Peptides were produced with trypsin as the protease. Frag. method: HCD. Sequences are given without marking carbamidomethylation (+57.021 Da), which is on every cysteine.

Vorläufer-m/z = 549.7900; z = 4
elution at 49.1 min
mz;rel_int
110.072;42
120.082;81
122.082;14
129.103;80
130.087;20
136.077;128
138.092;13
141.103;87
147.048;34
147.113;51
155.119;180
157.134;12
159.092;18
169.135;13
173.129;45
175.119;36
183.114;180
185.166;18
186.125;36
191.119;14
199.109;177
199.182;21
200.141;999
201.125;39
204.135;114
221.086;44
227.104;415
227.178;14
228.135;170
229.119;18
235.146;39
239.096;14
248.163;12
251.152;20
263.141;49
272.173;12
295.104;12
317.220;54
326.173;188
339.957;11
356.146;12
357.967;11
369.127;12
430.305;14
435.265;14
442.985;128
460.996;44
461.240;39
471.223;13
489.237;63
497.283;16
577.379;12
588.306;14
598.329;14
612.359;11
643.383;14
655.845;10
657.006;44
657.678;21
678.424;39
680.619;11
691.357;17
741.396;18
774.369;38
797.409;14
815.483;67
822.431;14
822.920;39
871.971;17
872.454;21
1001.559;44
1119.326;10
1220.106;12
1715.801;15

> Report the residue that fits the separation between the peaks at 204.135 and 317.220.
Here the gap is 113.085, a match for leucine or isoleucine (L/I) with its residue mass of 113.084.

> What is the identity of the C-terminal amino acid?
Residue: lysine (K).

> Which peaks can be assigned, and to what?
ion	m/z
y1	147.113
y2	204.135
y3	317.220
y4	430.305
y5	577.379
y6	678.424
y7	815.483
y8	1001.559
y10++	598.329
y11++	655.845
y12++	691.357
y12+++	461.240
y14++	822.431
y17+++	657.006
b2	228.135
y1-H2O	129.103
y1-NH3	130.087
y2-H2O	186.125
a2	200.141
internal-PE-CO	199.109
internal-LI-CO	199.182
internal-EV-CO	201.125
internal-PE	227.104
internal-LI	227.178
internal-EV	229.119
internal-VY-CO	235.146
internal-VY	263.141
internal-PEV	326.173
internal-PEVY	489.237
internal-PEVYV	588.306
immonium H	110.072
immonium F	120.082
immonium Y	136.077
immonium W	159.092

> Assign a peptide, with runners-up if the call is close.
1. NIPEVYVADGHWHTFLIGK	secure

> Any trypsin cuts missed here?
No missed cleavages.

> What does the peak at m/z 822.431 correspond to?
Identity of m/z 822.431: y14++ - the last 14 residues (YVADGHWHTFLIGK), charge 2+.

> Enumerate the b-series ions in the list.
b2.

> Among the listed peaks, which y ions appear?
y1, y2, y3, y4, y5, y6, y7, y8, y10, y11, y12, y14 and y17.